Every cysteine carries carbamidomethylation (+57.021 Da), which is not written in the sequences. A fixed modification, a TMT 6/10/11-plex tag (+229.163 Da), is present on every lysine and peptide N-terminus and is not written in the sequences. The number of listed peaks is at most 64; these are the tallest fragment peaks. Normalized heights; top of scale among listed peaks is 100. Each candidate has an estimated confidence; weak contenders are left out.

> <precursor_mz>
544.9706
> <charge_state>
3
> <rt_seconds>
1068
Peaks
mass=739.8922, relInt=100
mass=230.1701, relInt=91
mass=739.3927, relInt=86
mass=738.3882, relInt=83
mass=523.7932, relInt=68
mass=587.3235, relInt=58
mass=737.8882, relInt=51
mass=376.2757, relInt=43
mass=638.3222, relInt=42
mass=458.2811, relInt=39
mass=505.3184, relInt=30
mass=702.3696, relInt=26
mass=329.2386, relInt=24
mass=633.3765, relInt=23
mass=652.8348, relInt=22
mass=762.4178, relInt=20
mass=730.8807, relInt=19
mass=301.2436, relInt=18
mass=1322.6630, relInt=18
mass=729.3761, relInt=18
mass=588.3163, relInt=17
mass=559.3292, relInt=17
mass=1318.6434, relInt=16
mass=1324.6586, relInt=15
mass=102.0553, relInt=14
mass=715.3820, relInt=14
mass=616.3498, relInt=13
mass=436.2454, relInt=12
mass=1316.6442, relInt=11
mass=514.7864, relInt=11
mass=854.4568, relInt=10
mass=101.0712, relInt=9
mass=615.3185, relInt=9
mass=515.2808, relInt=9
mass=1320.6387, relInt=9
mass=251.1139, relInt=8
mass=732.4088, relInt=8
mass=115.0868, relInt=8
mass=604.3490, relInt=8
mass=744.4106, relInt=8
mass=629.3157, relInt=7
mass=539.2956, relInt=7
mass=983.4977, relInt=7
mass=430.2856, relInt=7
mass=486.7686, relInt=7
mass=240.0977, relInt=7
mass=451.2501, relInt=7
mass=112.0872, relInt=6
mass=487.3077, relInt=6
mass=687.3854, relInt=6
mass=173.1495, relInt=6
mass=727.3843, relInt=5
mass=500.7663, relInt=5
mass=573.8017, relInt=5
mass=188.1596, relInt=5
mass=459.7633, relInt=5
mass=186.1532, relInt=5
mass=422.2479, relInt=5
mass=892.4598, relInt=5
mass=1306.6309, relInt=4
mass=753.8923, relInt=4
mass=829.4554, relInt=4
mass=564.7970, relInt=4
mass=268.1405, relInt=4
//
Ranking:
  VEEQREQEK, probability 0.99
Chemical formula: C63[13C]8H119N17[15N]2O24 | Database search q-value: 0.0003 | Order not shown by the fragments: none
Ion assignments: [(101.0712, "imm(Q)"), (102.0553, "imm(E)"), (112.0872, "imm(R-NH3)"), (230.1701, "tag ion"), (301.2436, "a1"), (329.2386, "b1"), (376.2757, "y1"), (430.2856, "a2"), (436.2454, "b5(2+)"), (451.2501, "y5-NH3(2+)"), (458.2811, "b2"), (459.7633, "y5(2+)"), (487.3077, "y2-H2O"), (500.7663, "b6(2+)"), (505.3184, "y2"), (514.7864, "y6-H2O(2+)"), (515.2808, "y6-NH3(2+)"), (523.7932, "y6(2+)"), (539.2956, "parent-NH3(3+)"), (559.3292, "a3"), (564.7970, "b7(2+)"), (587.3235, "b3"), (588.3163, "y7(2+)"), (616.3498, "y3-NH3"), (629.3157, "b8(2+)"), (633.3765, "y3"), (652.8348, "y8(2+)"), (687.3854, "a4"), (715.3820, "b4"), (744.4106, "y4-H2O"), (762.4178, "y4"), (854.4568, "b5-NH3"), (983.4977, "b6-NH3")]

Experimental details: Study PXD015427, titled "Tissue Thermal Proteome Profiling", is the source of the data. The sample was prepared from Rattus norvegicus. Peptides were generated by digestion with trypsin. The fragmentation method was HCD, and the measurements were made on Q Exactive.